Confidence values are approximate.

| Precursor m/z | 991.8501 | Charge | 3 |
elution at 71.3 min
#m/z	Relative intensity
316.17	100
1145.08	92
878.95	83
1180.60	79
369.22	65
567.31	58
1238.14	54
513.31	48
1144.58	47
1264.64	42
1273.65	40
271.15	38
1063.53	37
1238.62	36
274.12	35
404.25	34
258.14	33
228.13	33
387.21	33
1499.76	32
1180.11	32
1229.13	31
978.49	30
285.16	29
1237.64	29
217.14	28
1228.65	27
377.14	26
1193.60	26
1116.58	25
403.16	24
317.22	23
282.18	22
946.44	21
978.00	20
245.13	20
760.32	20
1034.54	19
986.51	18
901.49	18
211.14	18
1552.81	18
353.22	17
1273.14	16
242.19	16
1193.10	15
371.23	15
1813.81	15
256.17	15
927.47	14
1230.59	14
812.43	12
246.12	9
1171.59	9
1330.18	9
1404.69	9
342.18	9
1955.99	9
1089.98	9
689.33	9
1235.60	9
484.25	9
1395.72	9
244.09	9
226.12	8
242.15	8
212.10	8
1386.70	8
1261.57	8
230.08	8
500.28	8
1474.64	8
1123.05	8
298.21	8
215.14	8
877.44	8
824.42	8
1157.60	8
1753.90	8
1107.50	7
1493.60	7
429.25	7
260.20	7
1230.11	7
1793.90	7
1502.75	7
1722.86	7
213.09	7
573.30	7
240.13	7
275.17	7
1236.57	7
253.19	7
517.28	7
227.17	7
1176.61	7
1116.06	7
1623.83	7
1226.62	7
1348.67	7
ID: IAM[+15.9949]LAVAGYLTTEAGYRLPGNIDYSGLK
How sure: 0.99
Not ruled out: -
Modified residues: oxidation on M3 | Molecular formula: C134H213N33O41S | Monoisotopic mass: 2972.5317 Da | Explained intensity: 28% | Backbone bonds with an ion: 14 of 27 | Protein's organism: Phaeodactylum tricornutum | Neutral mass: 2972.528 Da | Order not fixed by the main ion series: I1-V6, T12-E13, G15-R17, P19-D23, L27-K28
Ion assignments: 242.19 (y2-H2O), 260.20 (y2), 317.22 (y3), 404.25 (y4), 567.31 (y5), 812.43 (y15(2+)), 927.47 (y17(2+)), 978.00 (y18(2+)), 978.49 (y18(2+) iso1), 1034.54 (y19(2+)), 1063.53 (y10), 1116.06 (y20(2+)), 1144.58 (y21(2+)), 1145.08 (y21(2+) iso1), 1171.59 (y22-NH3(2+)), 1176.61 (y11), 1180.11 (y22(2+)), 1180.60 (y22(2+) iso1), 1348.67 (b26-H2O(2+)), 1386.70 (y26-NH3(2+)), 1552.81 (y14), 1623.83 (y15)

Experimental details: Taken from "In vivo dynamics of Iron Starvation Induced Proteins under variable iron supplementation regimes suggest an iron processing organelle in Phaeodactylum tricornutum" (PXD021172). Sample organism: Phaeodactylum tricornutum. enzyme=trypsin. Spectrometer: Q Exactive Plus.